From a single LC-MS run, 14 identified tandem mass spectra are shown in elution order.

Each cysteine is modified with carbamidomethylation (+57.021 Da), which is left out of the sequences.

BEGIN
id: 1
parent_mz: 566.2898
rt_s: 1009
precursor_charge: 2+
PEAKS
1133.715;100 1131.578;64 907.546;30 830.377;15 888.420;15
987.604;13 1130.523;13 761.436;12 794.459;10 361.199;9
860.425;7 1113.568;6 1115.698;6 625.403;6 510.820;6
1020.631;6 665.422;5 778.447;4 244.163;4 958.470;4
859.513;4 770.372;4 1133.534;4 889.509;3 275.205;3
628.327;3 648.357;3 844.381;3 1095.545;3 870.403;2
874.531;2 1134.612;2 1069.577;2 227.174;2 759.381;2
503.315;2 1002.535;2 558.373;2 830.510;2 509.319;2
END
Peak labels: y2 +PK = 244.16 | y6 = 628.33 | y9 +AFR = 1002.54 | b7 = 759.38 | b8 +E = 888.42 | b8-H2O = 870.40 | a8 = 860.43 | parent = 1131.58
Proposed peptide: EAFRPGTEPK 0.90
PTMs: none
Molecular formula: C50H78N14O16
Calculated monoisotopic mass: 1130.5720 Da
Error: -6.2 ppm
Cleavages seen: 4 of 9

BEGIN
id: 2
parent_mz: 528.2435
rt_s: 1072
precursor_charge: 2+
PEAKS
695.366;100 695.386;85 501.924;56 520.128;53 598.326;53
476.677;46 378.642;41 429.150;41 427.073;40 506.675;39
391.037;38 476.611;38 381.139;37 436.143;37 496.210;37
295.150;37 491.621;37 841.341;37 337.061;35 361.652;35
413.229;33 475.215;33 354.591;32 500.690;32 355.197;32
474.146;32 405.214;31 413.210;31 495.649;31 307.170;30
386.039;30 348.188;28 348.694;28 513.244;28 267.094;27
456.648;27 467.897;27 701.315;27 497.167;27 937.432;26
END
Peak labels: y6 = 598.33 | y7 +P = 695.37 | y7++ = 348.19 | y8++ +N = 405.21
Proposed peptide: MDNPADAPPK 0.90
PTMs: none
Molecular formula: C44H70N12O16S
Calculated monoisotopic mass: 1054.4753 Da
Error: -2.7 ppm
Cleavages seen: 3 of 9

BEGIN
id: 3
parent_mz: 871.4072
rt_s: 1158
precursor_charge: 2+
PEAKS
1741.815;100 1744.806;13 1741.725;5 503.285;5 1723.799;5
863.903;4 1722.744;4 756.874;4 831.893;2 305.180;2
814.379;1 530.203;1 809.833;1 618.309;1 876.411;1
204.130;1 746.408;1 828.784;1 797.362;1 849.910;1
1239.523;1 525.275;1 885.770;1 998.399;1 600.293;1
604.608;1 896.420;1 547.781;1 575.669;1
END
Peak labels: y2 +GK = 204.13 | y3 +T = 305.18 | y5 +PT = 503.29 | y6 +D = 618.31 | y7 +K = 746.41 | y13++ = 756.87 | y14++ +D = 814.38 | b4 = 530.20 | b10 = 1239.52 | y6-H2O = 600.29 | parent = 1741.82
Proposed peptide: NDWNETHVKDPTTGK 0.90
PTMs: none
Molecular formula: C74H112N22O27
Calculated monoisotopic mass: 1740.8067 Da
Error: -3.9 ppm
Cleavages seen: 8 of 14

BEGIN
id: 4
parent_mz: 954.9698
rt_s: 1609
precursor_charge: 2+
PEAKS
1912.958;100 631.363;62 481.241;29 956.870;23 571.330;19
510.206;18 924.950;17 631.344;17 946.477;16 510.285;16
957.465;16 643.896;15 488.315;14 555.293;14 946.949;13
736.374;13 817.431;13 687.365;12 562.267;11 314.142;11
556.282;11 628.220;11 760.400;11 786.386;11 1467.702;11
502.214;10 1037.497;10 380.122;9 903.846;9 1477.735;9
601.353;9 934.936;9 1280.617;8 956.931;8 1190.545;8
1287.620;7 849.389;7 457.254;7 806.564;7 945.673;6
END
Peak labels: y6 = 631.36 | y9++ +NTD = 481.24 | b4 = 314.14 | b6 +QI = 555.29 | b8 +YV = 817.43
Proposed peptide: GGQAQIYVMNTDGSGVRR 0.90
PTMs: none
Molecular formula: C78H129N27O27S
Calculated monoisotopic mass: 1907.9272 Da
Error: -1.1 ppm
Cleavages seen: 5 of 17

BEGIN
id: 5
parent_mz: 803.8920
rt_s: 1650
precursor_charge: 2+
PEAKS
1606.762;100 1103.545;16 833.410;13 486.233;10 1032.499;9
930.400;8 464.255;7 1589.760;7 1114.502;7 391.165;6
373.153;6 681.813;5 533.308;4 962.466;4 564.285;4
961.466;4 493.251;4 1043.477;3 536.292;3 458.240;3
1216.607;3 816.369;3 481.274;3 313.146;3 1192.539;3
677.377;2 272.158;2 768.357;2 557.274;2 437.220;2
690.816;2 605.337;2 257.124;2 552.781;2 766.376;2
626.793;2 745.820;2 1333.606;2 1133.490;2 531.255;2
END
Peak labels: y3 +FDR = 437.22 | y7 = 930.40 | y8 +L = 1043.48 | y9 +A = 1114.50 | b5 = 493.25 | b6 +A = 564.29 | b7 +L = 677.38 | y11-NH3++ = 681.81 | a6 = 536.29 | parent = 1606.76
Proposed peptide: VGAQHALTNDYFDR 0.90
PTMs: none
Molecular formula: C70H103N21O23
Calculated monoisotopic mass: 1605.7536 Da
Error: +9.9 ppm
Cleavages seen: 4 of 13

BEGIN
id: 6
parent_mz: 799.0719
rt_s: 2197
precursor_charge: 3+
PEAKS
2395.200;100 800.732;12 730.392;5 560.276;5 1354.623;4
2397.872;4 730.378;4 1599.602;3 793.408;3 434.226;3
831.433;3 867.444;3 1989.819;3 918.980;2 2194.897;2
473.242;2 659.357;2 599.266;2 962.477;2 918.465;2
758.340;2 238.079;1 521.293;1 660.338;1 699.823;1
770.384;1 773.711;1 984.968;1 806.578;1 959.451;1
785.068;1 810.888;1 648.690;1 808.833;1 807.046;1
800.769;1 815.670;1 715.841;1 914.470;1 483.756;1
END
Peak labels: y5 = 473.24 | y6 +S = 560.28 | y7 +V = 659.36 | y8 +A = 730.38 | y9 +H = 867.44 | y9++ = 434.23 | y10++ +V = 483.76 | y14 = 1354.62 | b7 = 831.43 | b9++ +PL = 521.29 | b17++ = 918.47 | parent-NH3+++ = 793.41 | parent = 2395.20
Proposed peptide: SRTPEFLPLSDDAVHAVSGPSGR 0.90
PTMs: none
Molecular formula: C103H163N31O35
Calculated monoisotopic mass: 2394.1928 Da
Error: +0.5 ppm
Cleavages seen: 8 of 22

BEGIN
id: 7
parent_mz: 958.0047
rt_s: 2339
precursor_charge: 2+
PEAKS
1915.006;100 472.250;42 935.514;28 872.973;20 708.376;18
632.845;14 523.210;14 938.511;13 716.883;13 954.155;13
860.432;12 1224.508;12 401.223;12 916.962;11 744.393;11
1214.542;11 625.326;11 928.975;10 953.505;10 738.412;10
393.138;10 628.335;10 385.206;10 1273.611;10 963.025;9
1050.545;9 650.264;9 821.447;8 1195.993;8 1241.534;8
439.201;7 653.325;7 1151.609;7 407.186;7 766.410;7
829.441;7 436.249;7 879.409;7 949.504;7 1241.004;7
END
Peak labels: y4 = 472.25 | y6 +HV = 708.38 | y8 +NL = 935.51 | y9 +D = 1050.55 | b7 = 653.33 | b8 +L = 766.41 | b6-NH3 = 523.21 | a7 = 625.33 | a8 = 738.41 | parent-NH3++ = 949.50 | parent = 1915.01 | DVGL internal = 385.21
Proposed peptide: GNPDVGLLVDNLHVAPER 0.90
PTMs: none
Molecular formula: C83H135N25O27
Calculated monoisotopic mass: 1913.9959 Da
Error: -0.6 ppm
Cleavages seen: 6 of 17

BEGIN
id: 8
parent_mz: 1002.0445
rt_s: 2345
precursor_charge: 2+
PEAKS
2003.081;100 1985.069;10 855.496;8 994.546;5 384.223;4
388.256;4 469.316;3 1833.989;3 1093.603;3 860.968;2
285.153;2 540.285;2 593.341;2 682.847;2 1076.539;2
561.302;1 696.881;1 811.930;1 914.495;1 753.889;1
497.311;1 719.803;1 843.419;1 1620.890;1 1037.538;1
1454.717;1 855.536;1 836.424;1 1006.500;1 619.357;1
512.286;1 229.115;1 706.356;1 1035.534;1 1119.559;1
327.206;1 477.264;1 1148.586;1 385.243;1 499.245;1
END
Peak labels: y4 = 388.26 | y9 = 855.50 | y11 +TH = 1093.60 | y14++ +GEL = 696.88 | y15++ +N = 753.89 | b3 +GLN = 285.15 | b4 +V = 384.22 | b5 +L = 497.31 | b11 = 1148.59 | b6-H2O = 593.34 | a5 = 469.32 | parent = 2003.08
Proposed peptide: GLNVLNGELTHPAVAEALGK 0.90
PTMs: none
Molecular formula: C88H147N25O28
Calculated monoisotopic mass: 2002.0847 Da
Error: -5.1 ppm
Cleavages seen: 7 of 19

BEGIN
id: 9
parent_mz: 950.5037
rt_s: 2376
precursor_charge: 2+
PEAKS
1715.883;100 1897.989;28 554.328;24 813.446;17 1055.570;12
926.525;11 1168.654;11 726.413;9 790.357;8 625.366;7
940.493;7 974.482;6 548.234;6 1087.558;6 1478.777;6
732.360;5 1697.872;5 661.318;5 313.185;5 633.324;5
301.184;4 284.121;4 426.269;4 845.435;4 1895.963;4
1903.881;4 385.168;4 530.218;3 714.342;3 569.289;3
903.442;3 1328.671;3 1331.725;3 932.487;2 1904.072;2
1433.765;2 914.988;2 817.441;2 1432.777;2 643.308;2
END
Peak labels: y3 +GPK = 301.18 | y6 +PGV = 554.33 | y7 +A = 625.37 | y8 +T = 726.41 | y9 +S = 813.45 | y10 +L = 926.53 | y11 +E = 1055.57 | y12 +L = 1168.65 | y13 +Y = 1331.73 | y14 +T = 1432.78 | y17 +PGE = 1715.88 | y18++ +L = 914.99 | b6 = 569.29 | b7 +Y = 732.36 | b8 +L = 845.44 | b9 +E = 974.48 | b10 +L = 1087.56 | y17-H2O = 1697.87 | b7-H2O = 714.34 | b13-H2O = 1328.67 | a8 = 817.44 | PGE internal = 284.12 | PGET internal = 385.17 | PGETY internal = 548.23 | PGETYL internal = 661.32
Proposed peptide: ALPGETYLELSTAPGVGPK 0.99
PTMs: none
Molecular formula: C86H138N20O28
Calculated monoisotopic mass: 1898.9989 Da
Error: -3.2 ppm
Cleavages seen: 12 of 18

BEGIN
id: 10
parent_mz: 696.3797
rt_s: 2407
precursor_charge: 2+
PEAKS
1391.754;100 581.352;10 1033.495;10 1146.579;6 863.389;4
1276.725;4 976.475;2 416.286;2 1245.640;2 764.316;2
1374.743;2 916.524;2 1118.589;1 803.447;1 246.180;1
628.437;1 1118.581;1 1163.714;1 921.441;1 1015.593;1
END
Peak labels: y2 +VK = 246.18 | y4 +GL = 416.29 | y6 +VL = 628.44 | y10++ = 581.35 | y11 +D = 1276.73 | b6 = 764.32 | b7 +V = 863.39 | b8 +L = 976.48 | b9 +G = 1033.50 | b10 +L = 1146.58 | b11 +V = 1245.64 | a10 = 1118.58 | parent = 1391.75
Proposed peptide: DDFRTEVLGLVK 0.99
PTMs: none
Molecular formula: C62H102N16O20
Calculated monoisotopic mass: 1390.7456 Da
Error: -0.6 ppm
Cleavages seen: 8 of 11

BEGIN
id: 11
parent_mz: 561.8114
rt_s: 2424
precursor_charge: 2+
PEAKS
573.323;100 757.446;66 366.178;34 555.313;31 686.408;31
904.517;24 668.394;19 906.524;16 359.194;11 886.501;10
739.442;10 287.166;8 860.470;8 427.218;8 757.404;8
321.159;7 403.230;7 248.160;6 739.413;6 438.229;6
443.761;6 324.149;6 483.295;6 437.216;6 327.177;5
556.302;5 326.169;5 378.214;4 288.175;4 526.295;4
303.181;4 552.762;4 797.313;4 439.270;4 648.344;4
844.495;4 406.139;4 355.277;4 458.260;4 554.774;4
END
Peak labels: y2 +TK = 248.16 | y5 +PVE = 573.32 | y5++ = 287.17 | y6 +L = 686.41 | y7 +A = 757.45 | y8 +F = 904.52 | y9++ +F = 526.30 | b3 +AFF = 366.18 | b4 +A = 437.22 | y3-H2O = 359.19 | y4-H2O = 458.26 | y5-H2O = 555.31 | y5-NH3 = 556.30 | y6-H2O = 668.39 | y7-H2O = 739.44 | y8-H2O = 886.50 | y8-H2O++ = 443.76 | PVE internal = 326.17 | PVET internal = 427.22
Proposed peptide: AFFALPVETK 0.99
PTMs: none
Molecular formula: C55H83N11O14
Calculated monoisotopic mass: 1121.6121 Da
Error: -3.4 ppm
Cleavages seen: 6 of 9

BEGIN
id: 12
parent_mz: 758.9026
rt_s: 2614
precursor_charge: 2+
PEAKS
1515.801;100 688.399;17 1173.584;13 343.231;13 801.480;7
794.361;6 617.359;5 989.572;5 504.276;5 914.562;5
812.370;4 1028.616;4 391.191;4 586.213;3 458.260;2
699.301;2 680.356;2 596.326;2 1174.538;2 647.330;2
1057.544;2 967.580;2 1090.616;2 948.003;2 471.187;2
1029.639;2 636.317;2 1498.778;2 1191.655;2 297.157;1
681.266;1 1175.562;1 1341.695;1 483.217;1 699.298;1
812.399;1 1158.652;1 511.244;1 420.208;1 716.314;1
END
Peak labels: y3 +ESR = 391.19 | y4 +L = 504.28 | y5 +L = 617.36 | y6 +A = 688.40 | y7 +I = 801.48 | y8 +L = 914.56 | y9 +N = 1028.62 | b7 = 716.31 | b5-H2O = 471.19 | b6-NH3 = 586.21 | b7-NH3 = 699.30 | b8-NH3 = 812.37
Proposed peptide: GNTSENLIALLESR 0.99
PTMs: none
Molecular formula: C63H109N19O24
Calculated monoisotopic mass: 1515.7893 Da
Error: +0.9 ppm
Cleavages seen: 7 of 13

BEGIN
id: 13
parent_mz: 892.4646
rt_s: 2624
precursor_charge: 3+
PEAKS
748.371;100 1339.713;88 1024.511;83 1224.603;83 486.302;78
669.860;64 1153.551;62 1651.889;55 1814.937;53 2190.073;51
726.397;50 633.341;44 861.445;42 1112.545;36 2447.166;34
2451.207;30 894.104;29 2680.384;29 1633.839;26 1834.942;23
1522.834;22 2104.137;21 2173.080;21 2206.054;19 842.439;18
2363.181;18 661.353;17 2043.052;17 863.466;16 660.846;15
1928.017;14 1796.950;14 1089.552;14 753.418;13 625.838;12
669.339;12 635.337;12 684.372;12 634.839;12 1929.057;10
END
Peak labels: y4 = 486.30 | y5 +M(ox) = 633.34 | y6 +D = 748.37 | y7 +L = 861.45 | y8 +Y = 1024.51 | y9 +E = 1153.55 | y10 +A = 1224.60 | y11++ +I = 669.34 | b8 = 842.44 | b13++ = 669.86 | b14++ +I = 726.40 | b15 +A = 1522.83 | b16 +E = 1651.89 | b17 +Y = 1814.94 | b18 +L = 1928.02 | b19 +D = 2043.05 | b20 +M(ox) = 2190.07 | y9-CH4SO = 1089.55 | b12-NH3++ = 625.84 | b13-H2O++ = 660.85 | b13-NH3++ = 661.35 | b15-NH3++ = 753.42 | b16-H2O = 1633.84 | b17-H2O = 1796.95 | b20-NH3 = 2173.08
Proposed peptide: LLSGNSNRPLSQAIAEYLDM(ox)PLTR 0.90
PTMs: oxidation on M20
Molecular formula: C115H191N33O38S
Calculated monoisotopic mass: 2674.3749 Da
Error: -1.1 ppm
Cleavages seen: 9 of 23

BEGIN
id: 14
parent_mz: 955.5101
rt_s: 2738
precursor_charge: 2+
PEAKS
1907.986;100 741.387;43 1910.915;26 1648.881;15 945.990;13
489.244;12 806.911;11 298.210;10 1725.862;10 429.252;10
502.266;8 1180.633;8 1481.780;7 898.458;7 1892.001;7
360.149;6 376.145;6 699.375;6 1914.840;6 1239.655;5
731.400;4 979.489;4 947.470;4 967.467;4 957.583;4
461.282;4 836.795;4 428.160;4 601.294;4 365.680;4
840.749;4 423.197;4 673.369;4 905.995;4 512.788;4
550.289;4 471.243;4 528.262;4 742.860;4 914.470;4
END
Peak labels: y7 = 699.38 | y12 = 1180.63 | y15 +PFG = 1481.78 | y15++ = 741.39 | y16++ +M = 806.91 | b3 +ALL = 298.21 | b4 +M = 429.25 | b6 +PF = 673.37 | y10-NH3 = 967.47
Proposed peptide: ALLMPFGPVEGVGPGAEIR 0.90
PTMs: none
Molecular formula: C87H140N22O24S
Calculated monoisotopic mass: 1909.0132 Da
Error: -3.9 ppm
Cleavages seen: 5 of 18

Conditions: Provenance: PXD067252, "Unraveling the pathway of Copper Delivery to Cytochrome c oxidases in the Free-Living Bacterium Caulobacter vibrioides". Sample organism: Caulobacter vibrioides NA1000. Recorded for this sample: strain: NA1000; material: whole cells. Protein cleavage by trypsin. Instrument for these spectra: timsTOF Pro.